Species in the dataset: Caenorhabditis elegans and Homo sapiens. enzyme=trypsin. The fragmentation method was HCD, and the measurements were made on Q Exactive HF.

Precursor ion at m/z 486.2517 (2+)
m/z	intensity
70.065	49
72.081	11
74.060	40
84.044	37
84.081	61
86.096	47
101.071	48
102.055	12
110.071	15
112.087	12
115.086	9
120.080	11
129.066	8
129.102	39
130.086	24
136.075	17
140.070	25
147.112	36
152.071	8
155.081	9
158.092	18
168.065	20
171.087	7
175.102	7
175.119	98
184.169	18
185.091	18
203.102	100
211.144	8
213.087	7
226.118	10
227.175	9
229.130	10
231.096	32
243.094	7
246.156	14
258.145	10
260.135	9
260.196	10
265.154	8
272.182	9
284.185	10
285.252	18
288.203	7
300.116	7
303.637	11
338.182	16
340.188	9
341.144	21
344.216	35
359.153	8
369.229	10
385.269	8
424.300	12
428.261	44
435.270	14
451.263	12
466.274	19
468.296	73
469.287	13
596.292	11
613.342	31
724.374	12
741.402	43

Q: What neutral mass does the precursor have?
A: 970.489 Da, obtained as 2 × (m/z − 1.00728).

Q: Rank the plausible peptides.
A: TEQFYRK (98%)

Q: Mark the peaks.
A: a1 at 74.06, immonium E-H2O at 84.04, immonium K-NH3 at 84.08, immonium Q at 101.07, immonium E at 102.06, immonium R-NH3 at 112.09, immonium F at 120.08, y1-H2O at 129.10, y1-NH3 at 130.09, immonium Y at 136.08, y1 at 147.11, a2 at 203.10, b2-H2O at 213.09, b2 at 231.10, b3-H2O at 341.14, b3 at 359.15, y3 at 466.27, y4 at 613.34, y5-NH3 at 724.37, y5 at 741.40